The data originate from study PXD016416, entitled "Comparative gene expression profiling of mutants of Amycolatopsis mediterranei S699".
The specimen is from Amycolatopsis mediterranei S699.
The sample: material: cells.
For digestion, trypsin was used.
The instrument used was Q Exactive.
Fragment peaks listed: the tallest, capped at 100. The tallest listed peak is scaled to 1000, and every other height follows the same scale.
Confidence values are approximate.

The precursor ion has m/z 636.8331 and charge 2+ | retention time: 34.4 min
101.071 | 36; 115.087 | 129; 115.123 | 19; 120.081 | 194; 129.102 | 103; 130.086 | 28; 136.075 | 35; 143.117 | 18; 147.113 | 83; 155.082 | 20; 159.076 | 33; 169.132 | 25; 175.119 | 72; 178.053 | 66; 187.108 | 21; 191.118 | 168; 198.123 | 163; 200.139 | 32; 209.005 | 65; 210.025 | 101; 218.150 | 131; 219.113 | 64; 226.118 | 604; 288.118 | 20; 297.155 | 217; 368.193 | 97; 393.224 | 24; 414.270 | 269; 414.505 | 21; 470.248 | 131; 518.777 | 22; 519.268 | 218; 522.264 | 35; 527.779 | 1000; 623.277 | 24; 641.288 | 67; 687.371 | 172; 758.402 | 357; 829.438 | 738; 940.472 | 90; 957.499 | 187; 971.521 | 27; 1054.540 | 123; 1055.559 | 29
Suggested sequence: FAPQAASE[Carbamidomethyl]PVAK [likely]
Neutral mass: 1271.652 Da
Peak assignments: 101.07 is immonium Q, 120.08 is immonium F, 129.10 is y1-H2O, 130.09 is y1-NH3, 147.11 is y1, 159.08 is internal AS, 191.12 is a2, 198.12 is internal PQ-CO, 200.14 is y2-H2O, 218.15 is y2, 219.11 is b2, 226.12 is internal PQ, 297.16 is internal APQ, 368.19 is internal APQA, 414.27 is y4, 470.25 is y9-H2O^2+, 518.78 is y10-H2O^2+, 519.27 is y10-NH3^2+, 527.78 is y10^2+, 641.29 is internal PQAASE[Carbamidomethyl], 687.37 is y6, 758.40 is y7, 829.44 is y8, 940.47 is y9-NH3, 957.50 is y9, 1054.54 is y10